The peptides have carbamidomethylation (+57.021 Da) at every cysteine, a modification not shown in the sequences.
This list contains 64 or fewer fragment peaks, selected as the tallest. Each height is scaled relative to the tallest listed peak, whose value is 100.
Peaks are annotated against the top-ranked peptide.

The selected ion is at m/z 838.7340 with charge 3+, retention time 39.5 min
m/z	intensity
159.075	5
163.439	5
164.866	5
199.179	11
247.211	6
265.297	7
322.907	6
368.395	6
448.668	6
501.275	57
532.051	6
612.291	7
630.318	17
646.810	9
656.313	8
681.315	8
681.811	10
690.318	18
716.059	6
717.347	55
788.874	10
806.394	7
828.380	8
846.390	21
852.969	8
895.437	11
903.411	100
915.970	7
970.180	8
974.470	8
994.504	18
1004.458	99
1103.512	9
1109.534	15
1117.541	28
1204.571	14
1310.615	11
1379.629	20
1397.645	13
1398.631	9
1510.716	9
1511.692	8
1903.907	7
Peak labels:
| m/z | ion |
|---|---|
| 159.08 | int(SA) |
| 199.18 | a2 |
| 501.28 | y4 |
| 612.29 | b11 2+ |
| 630.32 | y5 |
| 690.32 | b13-H2O 2+ |
| 717.35 | y6 |
| 806.39 | b15 2+ |
| 828.38 | y7-H2O |
| 846.39 | y7 |
| 895.44 | b8 |
| 903.41 | y8 |
| 994.50 | b9 |
| 1004.46 | y9 |
| 1109.53 | b10 |
| 1117.54 | y10 |
| 1204.57 | y11 |
| 1310.62 | b12 |
| 1379.63 | b13-H2O |
| 1397.65 | b13 |
| 1510.72 | b14 |
Peptide: IISAHGCK(fo)VDNSSLTGESEPQTR (fairly high)
Molecular formula: C102H168N32O40S; Theoretical neutral mass: 2513.1816 Da; Precursor mass error: -0.6 ppm; Cleavages seen: 12 of 22; Protein match: Sodium/potassium-transporting ATPase subunit alpha-3 (ATP1A3, P13637); Taxon: Homo sapiens; Measured neutral mass: 2513.180 Da

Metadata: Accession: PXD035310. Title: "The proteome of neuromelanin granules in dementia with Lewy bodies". Source species: Homo sapiens. Enzyme: trypsin. The measurements used Orbitrap Fusion Lumos as the mass spectrometer and HCD for fragmentation.